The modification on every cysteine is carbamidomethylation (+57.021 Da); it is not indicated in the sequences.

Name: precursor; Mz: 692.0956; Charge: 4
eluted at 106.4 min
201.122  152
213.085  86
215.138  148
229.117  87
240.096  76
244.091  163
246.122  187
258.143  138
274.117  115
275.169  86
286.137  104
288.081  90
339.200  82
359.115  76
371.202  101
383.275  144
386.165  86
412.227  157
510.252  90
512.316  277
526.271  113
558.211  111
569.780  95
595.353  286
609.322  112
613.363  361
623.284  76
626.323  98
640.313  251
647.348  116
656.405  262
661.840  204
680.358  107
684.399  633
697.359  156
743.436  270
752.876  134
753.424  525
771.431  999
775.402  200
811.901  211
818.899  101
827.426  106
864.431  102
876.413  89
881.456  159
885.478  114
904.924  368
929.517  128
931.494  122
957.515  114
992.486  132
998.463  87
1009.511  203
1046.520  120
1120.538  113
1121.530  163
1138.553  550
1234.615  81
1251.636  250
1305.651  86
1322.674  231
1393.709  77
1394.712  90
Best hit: RLIETASWGDDQAAIEQQLNNHQK - 99%
Molecular formula: C117H185N37O41
Monoisotopic mass: 2764.3529 Da
Error: +0.2 ppm
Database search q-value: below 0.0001
Source protein: Desmoplakin b (LOC115591463, A0A671W225)
Species: Sparus aurata
Neutral mass: 2764.353 Da
Explained peaks:
201.122  152 <?>
213.085  86 <?>
215.138  148 <?>
229.117  87 <?>
240.096  76 <?>
244.091  163 <internal DQ>
246.122  187 <internal SW-CO>
258.143  138 <y2-NH3>
274.117  115 <internal SW>
275.169  86 <y2>
286.137  104 <?>
288.081  90 <internal GDD>
339.200  82 <?>
359.115  76 <internal DDQ>
371.202  101 <?>
383.275  144 <b3>
386.165  86 <internal EQQ>
412.227  157 <y3>
510.252  90 <?>
512.316  277 <b4>
526.271  113 <y4>
558.211  111 <?>
569.780  95 <y9 2+>
595.353  286 <b5-H2O>
609.322  112 <?>
613.363  361 <b5>
623.284  76 <y5-NH3>
626.323  98 <y10 2+>
640.313  251 <y5>
647.348  116 <?>
656.405  262 <a6>
661.840  204 <y11 2+>
680.358  107 <?>
684.399  633 <b6>
697.359  156 <y12 2+>
743.436  270 <a7>
752.876  134 <y13-NH3 2+>
753.424  525 <b7-H2O>
771.431  999 <b7>
775.402  200 <?>
811.901  211 <?>
818.899  101 <y14 2+>
827.426  106 <?>
864.431  102 <y7-NH3>
876.413  89 <y15 2+>
881.456  159 <y7>
885.478  114 <?>
904.924  368 <y16 2+>
929.517  128 <a8>
931.494  122 <?>
957.515  114 <b8>
992.486  132 <y8-NH3>
998.463  87 <b18-NH3 2+>
1009.511  203 <y8>
1046.520  120 <?>
1120.538  113 <b20 2+>
1121.530  163 <y9-NH3>
1138.553  550 <y9>
1234.615  81 <y10-NH3>
1251.636  250 <y10>
1305.651  86 <y11-NH3>
1322.674  231 <y11>
1393.709  77 <y12>
1394.712  90 <y12 isotope>

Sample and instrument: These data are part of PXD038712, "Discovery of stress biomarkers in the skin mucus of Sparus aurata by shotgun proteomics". Sample organism: Sparus aurata. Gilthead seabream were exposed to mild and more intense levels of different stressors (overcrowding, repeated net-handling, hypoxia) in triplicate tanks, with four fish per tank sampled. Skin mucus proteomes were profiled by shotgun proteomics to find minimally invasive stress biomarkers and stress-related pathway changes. Sample conditions: material: skin mucus; treatment: hypoxia. Protein digestion was performed with trypsin. MS instrument: Q Exactive.